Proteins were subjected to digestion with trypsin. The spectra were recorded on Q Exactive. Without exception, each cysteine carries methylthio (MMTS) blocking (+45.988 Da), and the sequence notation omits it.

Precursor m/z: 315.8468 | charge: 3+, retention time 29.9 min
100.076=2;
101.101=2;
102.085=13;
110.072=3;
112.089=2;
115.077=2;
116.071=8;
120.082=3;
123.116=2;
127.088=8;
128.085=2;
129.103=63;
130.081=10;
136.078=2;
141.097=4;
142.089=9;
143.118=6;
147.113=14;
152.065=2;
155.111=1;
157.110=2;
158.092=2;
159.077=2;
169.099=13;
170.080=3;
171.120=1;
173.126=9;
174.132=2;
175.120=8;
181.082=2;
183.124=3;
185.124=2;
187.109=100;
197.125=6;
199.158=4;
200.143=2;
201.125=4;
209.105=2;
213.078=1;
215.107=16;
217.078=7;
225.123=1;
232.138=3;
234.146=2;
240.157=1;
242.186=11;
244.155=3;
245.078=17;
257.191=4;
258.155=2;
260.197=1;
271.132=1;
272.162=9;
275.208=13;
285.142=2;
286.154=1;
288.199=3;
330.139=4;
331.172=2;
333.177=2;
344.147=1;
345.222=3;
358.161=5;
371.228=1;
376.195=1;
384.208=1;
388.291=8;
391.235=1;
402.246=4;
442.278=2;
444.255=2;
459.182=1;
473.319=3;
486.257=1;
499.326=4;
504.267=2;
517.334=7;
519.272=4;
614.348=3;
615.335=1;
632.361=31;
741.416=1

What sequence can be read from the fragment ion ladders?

Taking the precursor at m/z 315.8468 with its charge of 3+, we get a neutral mass of 944.519 Da.

y ladder (C-terminus first), start = water + proton (19.018):
y1 147.113: +128.095 = K
y2 275.208: +128.095 = K
y3 388.291: +113.083 = L/I
y4 517.334: +129.043 = E
y5 632.361: +115.027 = D
Step from the final y ion to the whole peptide (MH+): 313.16 = an unresolved gap

Together the steps give {313.16}DELKK, with each open stretch written as its mass. Each L may be isoleucine.

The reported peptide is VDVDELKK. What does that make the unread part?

VDV weighs 313.164, for the gap of 313.16.
Peptide mass: 944.518 Da (calculated).

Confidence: 0.99
Identified fragments: [(129.103, "y1-H2O"), (147.113, "y1"), (187.109, "a2"), (215.107, "b2"), (275.208, "y2"), (344.147, "internal-VDE"), (358.161, "internal-DEL"), (371.228, "internal-ELK"), (388.291, "y3"), (486.257, "internal-DELK"), (499.326, "y4-H2O"), (517.334, "y4"), (614.348, "y5-H2O"), (615.335, "y5-NH3"), (632.361, "y5")]